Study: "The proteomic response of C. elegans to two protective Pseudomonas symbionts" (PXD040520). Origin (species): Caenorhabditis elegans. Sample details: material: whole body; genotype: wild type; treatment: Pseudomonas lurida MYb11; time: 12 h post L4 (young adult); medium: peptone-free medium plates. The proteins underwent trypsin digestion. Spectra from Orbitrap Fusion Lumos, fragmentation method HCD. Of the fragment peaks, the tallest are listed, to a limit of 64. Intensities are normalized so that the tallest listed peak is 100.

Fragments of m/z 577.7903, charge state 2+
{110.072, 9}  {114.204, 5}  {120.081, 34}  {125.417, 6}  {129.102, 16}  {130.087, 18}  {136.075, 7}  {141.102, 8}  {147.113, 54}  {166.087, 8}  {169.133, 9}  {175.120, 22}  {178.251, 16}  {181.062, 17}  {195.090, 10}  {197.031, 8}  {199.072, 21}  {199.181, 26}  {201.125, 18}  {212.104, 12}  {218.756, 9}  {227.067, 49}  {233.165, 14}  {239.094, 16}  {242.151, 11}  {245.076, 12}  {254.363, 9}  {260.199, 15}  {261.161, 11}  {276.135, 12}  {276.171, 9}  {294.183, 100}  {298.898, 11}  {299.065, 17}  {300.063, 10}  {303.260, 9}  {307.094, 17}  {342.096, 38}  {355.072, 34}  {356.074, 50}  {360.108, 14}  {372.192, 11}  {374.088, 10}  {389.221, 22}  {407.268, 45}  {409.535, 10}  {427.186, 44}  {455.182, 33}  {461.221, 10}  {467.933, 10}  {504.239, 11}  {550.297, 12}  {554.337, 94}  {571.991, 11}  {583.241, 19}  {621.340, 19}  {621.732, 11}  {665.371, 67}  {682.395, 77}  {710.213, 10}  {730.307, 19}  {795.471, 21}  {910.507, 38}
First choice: EDDLQFLFK
Confidence: near certain
Modifications: none
Elemental formula: C54H79N11O17
Calculated monoisotopic mass: 1153.5655 Da
Precursor mass error: +0.4 ppm
Bonds covered: 7 of 8
Taxon: Caenorhabditis elegans
Order not fixed by the main ion series: E1-D2
Peak labels: imm. F at 120.081; y1-18 at 129.102; y1-17 at 130.087; y1 at 147.113; b2-18 at 227.067; internal FL-28 at 233.165; internal LQ at 242.151; b2 at 245.076; internal FL at 261.161; internal QF at 276.135; y2-18 at 276.171; y2 at 294.183; b3-18 at 342.096; b3 at 360.108; internal LQF at 389.221; y3 at 407.268; b4-18 at 455.182; y4 at 554.337; b5-18 at 583.241; y5-17 at 665.371; y5 at 682.395; b6-18 at 730.307; y7 at 910.507